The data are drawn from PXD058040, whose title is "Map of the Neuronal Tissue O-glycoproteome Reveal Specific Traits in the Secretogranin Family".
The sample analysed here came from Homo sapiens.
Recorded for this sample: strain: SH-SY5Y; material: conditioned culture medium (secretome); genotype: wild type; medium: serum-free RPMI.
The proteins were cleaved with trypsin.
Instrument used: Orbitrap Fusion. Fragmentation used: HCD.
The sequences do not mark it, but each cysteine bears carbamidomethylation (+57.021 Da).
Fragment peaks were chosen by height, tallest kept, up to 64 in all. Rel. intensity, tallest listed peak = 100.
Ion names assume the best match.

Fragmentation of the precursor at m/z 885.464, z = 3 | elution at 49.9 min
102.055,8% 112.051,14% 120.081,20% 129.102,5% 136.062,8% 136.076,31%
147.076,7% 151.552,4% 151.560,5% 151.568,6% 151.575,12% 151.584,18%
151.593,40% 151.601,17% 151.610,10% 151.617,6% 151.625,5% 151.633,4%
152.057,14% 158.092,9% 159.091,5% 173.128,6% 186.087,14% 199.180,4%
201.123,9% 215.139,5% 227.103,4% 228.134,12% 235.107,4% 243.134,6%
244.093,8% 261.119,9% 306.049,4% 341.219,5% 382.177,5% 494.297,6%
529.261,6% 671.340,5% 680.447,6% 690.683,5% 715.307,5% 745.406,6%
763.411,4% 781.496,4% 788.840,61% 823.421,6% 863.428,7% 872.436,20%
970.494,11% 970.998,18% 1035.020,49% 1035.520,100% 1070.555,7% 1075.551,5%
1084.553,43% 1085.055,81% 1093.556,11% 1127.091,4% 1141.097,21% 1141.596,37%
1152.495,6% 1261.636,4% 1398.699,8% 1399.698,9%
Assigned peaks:
- y2, 147.08
- y3, 261.12
- b2, 235.11
- b3, 382.18
- b6, 745.41
- b9, 1093.56
- b11, 1261.64
- b12, 1398.70
- b15++, 872.44
- b17++, 970.49
- b18++, 1035.02
- b19++, 1084.55
- b20++, 1141.10
- y3-NH3, 244.09
- b15-H2O++, 863.43
- internal-LIN, 341.22
- internal-PTFPVE, 671.34
- imm E, 102.06
- imm F, 120.08
- imm Y, 136.08
- b17++ isotope, 971.00
- b18++ isotope, 1035.52
- b19++ isotope, 1085.06
- b20++ isotope, 1141.60
- b12 isotope, 1399.70
Leading candidate: YAFLLHGYQPAHPTFPVEVLINAG
Certainty: 0.99
Mods: none | Elemental formula: C128H184N30O32 | Calculated mass: 2653.3693 Da | Intensity explained: 59% | Bonds covered: 13 of 23 | Protein: Laminin subunit alpha-5 (LAMA5, O15230) | Protein's organism: Homo sapiens | Precursor neutral mass: 2653.370 Da | Termini: one end was not made by the enzyme | Stretches of unproven order: Y1-A2, L4-H6, G7-Q9, P10-A11, P13-F15, P16-V17, A23-G24